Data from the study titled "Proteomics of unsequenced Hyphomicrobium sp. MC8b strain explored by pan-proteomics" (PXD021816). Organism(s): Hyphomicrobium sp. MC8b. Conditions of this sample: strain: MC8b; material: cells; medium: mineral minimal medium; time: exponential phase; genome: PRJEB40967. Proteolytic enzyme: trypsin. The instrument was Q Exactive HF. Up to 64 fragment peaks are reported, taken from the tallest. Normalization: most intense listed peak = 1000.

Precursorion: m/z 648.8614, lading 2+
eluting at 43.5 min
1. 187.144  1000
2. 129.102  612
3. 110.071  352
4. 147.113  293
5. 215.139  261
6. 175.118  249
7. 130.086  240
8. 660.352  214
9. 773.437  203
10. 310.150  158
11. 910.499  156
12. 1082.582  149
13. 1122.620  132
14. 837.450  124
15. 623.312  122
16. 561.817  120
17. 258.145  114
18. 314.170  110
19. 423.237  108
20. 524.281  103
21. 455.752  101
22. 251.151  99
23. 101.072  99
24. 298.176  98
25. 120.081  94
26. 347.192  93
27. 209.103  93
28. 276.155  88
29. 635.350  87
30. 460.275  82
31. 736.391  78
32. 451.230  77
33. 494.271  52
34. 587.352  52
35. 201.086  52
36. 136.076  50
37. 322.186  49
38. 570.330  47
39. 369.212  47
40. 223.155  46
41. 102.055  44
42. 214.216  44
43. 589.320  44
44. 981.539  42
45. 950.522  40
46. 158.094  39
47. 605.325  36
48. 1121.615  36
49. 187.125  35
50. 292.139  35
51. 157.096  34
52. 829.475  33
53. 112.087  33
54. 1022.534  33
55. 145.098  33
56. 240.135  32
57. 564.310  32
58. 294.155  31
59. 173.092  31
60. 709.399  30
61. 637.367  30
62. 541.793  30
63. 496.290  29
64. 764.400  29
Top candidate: TITAHLAELAEK, probability 99%
Molecular formula: C57H97N15O19
Mass error: -0.2 ppm
Matched intensity: 77%
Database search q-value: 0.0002
Observed mass: 1295.708 Da
Stretches of unproven order: T1-I2
Peaks accounted for: y1 = 147.113 | y2 = 276.155 | y3 = 347.192 | y4 = 460.275 | y5 = 589.320 | y6 = 660.352 | y7 = 773.437 | y8 = 910.499 | y8^2 = 455.752 | y9 = 981.539 | y10 = 1082.582 | y10^2 = 541.793 | b2 = 215.139 | b5 = 524.281 | b6 = 637.367 | b8 = 837.450 | b9 = 950.522 | y1-H2O = 129.102 | y1-NH3 = 130.086 | y2-H2O = 258.145 | b3-H2O = 298.176 | b4-H2O = 369.212 | a2 = 187.144 | a5 = 496.290 | internal-TA-CO = 145.098 | internal-TA = 173.092 | internal-AE = 201.086 | internal-AH = 209.103 | internal-HL-CO = 223.155 | internal-HL = 251.151 | internal-TAH-H2O = 292.139 | internal-TAH = 310.150 | internal-LAE = 314.170 | internal-AHL = 322.186 | internal-ITAH = 423.237 | internal-HLAE = 451.230 | E immonium = 102.055 | H immonium = 110.071